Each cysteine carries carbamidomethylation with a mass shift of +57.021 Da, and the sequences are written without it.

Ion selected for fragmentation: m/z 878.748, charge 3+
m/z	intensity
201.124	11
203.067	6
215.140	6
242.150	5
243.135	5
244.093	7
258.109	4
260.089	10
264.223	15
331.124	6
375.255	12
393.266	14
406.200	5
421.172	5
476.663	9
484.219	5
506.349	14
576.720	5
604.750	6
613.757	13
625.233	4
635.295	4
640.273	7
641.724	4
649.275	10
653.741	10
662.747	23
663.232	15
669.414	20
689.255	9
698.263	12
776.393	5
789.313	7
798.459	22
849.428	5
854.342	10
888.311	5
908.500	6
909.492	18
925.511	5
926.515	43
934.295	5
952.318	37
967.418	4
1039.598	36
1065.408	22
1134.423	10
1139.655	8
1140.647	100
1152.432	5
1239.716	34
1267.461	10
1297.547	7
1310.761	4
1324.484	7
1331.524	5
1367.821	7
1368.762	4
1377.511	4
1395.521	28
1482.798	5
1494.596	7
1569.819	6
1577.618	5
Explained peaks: 264.223 (y2 +LK[+4.0251]), 393.266 (y3 +E), 506.349 (y4 +L), 669.414 (y5 +Y), 798.459 (y6 +E), 926.515 (y7 +Q), 1039.598 (y8 +L), 1140.647 (y9 +T), 1239.716 (y10 +V), 1310.761 (y11 +A), 1482.798 (y13 +DG), 663.232 (b5), 952.318 (b8 +SSD), 476.663 (b8 2+), 1065.408 (b9 +L), 1152.432 (b10 +S), 576.720 (b10 2+), 1267.461 (b11 +D), 1324.484 (b12 +G), 662.747 (b12 2+), 1395.521 (b13 +A), 698.263 (b13 2+), 1494.596 (b14 +V), 375.255 (y3-H2O), 908.500 (y7-H2O), 909.492 (y7-NH3), 854.342 (b8-H3PO4), 967.418 (b9-H3PO4), 484.219 (b9-H3PO4 2+), 1134.423 (b10-H2O), 625.233 (b11-H2O 2+), 613.757 (b12-H3PO4 2+), 653.741 (b12-H2O 2+), 1297.547 (b13-H3PO4), 1331.524 (b13-CH4SO), 1377.511 (b13-H2O), 649.275 (b13-H3PO4 2+), 689.255 (b13-H2O 2+), 1577.618 (b15-H2O), 789.313 (b15-H2O 2+), 201.124 (int. LS), 203.067 (int. DS), 215.140 (int. TL), 242.150 (int. LQ), 243.135 (int. LE), 244.093 (int. DGA), 258.109 (int. QE), 260.089 (int. SDG), 331.124 (int. SDGA), 406.200 (int. EYL), 421.172 (int. QEY)
Candidate: AR[+6.0201]S[+79.9663]M[+15.9949]DSSDLSDGAVTLQEYLELK[+4.0251]
Estimated probability: 80%
Other contenders: AR[+6.0201]SM[+15.9949]DS[+79.9663]SDLSDGAVTLQEYLELK[+4.0251] (confidence 15%); AR[+6.0201]SM[+15.9949]DSS[+79.9663]DLSDGAVTLQEYLELK[+4.0251] (confidence 5%)
The peaks do not settle the modification site.
Protein match: ARF GTPase-activating protein GIT1 (GIT1, Q9Y2X7)

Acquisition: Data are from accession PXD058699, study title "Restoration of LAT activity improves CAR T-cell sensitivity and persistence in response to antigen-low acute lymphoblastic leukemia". Source species: Homo sapiens. Conditions of this sample: strain: Jurkat (CD22BBz CAR clone) co-incubated with NALM6; material: cells; time: 15 min co-incubation; extract: phosphopeptides (TiO2 and Fe-NTA enrichment); fraction: high pH fraction 11. Cleaved with trypsin. Note that the data were acquired on Q Exactive HF-X with HCD fragmentation.